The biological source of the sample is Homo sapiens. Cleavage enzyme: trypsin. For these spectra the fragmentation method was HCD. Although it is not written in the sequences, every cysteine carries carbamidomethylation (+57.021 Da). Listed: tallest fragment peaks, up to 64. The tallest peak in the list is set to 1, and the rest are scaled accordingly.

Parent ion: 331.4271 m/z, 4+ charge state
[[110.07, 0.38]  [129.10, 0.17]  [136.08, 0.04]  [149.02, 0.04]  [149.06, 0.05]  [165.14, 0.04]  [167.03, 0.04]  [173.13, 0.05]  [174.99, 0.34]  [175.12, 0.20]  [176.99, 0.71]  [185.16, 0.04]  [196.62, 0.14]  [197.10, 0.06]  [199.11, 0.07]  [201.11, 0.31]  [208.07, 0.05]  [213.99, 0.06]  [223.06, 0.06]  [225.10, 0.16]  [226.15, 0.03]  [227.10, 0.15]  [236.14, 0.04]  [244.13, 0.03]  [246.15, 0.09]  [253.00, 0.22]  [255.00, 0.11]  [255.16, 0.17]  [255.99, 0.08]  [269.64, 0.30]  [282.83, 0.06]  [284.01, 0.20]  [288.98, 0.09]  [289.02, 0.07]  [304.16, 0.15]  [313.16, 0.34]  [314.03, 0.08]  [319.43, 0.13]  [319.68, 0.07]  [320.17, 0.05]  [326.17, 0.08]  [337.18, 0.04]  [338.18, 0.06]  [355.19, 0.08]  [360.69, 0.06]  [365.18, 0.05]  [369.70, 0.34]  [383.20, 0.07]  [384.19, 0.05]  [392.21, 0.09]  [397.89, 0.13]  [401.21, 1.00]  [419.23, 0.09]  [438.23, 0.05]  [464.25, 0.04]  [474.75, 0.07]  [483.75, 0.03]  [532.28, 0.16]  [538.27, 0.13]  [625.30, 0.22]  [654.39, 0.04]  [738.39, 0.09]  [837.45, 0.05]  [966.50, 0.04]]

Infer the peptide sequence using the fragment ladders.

A precursor at m/z 331.4271 with charge 4+ means a neutral mass of 1321.679 Da.

y series, C-terminal end first, starting from the mass of water plus a proton (19.018):
y1 175.12: +156.10 = R
y2 304.16: +129.04 = E
y3 401.21: +97.05 = P
y4 538.27: +137.06 = H
y5 625.30: +87.03 = S
y6 738.39: +113.09 = L/I
y7 837.45: +99.06 = V
y8 966.50: +129.05 = E
Final y -> MH+: 356.19 = unidentified residues

Reading, N- to C-terminus: (356.19 Da)EVLSHPER (unresolved stretches are given as masses). Each L may be isoleucine.

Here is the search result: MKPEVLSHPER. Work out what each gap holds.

356.19: MKP, 356.188 by calculation
Calculated mass 1321.681 Da; observed 1321.679 Da.

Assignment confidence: 0.99
Assigned peaks: 110.07 Imm-H, 175.12 y1, 197.10 internal SH-CO, 199.11 internal PE-CO, 201.11 y3²⁺, 225.10 internal SH, 226.15 internal KP, 227.10 internal PE, 269.64 y4²⁺, 304.16 y2, 313.16 y5²⁺, 320.17 internal LSH-H2O, 326.17 internal PEV, 338.18 internal LSH, 355.19 y9³⁺, 360.69 y6-H2O²⁺, 369.70 y6²⁺, 384.19 y3-NH3, 397.89 y10³⁺, 401.21 y3, 419.23 y7²⁺, 474.75 y8-H2O²⁺, 483.75 y8²⁺, 532.28 y9²⁺, 538.27 y4, 625.30 y5, 738.39 y6, 837.45 y7, 966.50 y8